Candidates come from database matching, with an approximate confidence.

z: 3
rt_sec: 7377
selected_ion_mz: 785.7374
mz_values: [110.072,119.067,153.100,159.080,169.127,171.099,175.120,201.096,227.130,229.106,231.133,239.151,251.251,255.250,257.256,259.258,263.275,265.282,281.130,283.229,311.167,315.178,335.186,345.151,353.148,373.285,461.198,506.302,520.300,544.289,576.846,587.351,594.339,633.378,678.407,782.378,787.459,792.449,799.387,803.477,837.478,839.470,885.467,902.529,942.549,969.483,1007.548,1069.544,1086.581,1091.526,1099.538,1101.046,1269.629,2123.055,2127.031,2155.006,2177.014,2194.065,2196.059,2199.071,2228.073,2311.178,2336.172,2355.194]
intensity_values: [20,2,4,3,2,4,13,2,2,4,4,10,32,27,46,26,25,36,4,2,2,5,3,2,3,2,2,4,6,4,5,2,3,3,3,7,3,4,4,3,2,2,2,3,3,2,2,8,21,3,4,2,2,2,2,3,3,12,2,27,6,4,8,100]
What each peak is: 175.12: y1 +R; 587.35: y5; 1086.58: y9; 782.38: y14++; 792.45: b5; 1007.55: b8 +ASG; 1269.63: b10 +FD; 1069.54: y9-NH3; 2355.19: parent
Putative peptide: [TMTpro]-GTITDASGFDPMRDAEVLR
Certainty: 0.90
Competing matches: n/a
Bonds covered: 5 of 18
Source protein: Annexin (Anxa11, G3HHA9)
Position in protein: 190-208
Taxon: Cricetulus griseus
Order taken from the database: G1-D5, A6-G8, F9-D10, P11-D14, A15-L18

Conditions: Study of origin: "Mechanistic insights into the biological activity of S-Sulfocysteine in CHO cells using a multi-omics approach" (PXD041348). The sample was obtained from Cricetulus griseus. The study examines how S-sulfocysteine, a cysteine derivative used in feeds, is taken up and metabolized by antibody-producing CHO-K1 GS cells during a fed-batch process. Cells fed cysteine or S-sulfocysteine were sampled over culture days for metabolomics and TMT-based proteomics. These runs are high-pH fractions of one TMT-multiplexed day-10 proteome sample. Enzyme used for proteolysis: trypsin. The experiment used timsTOF Pro as its mass spectrometer.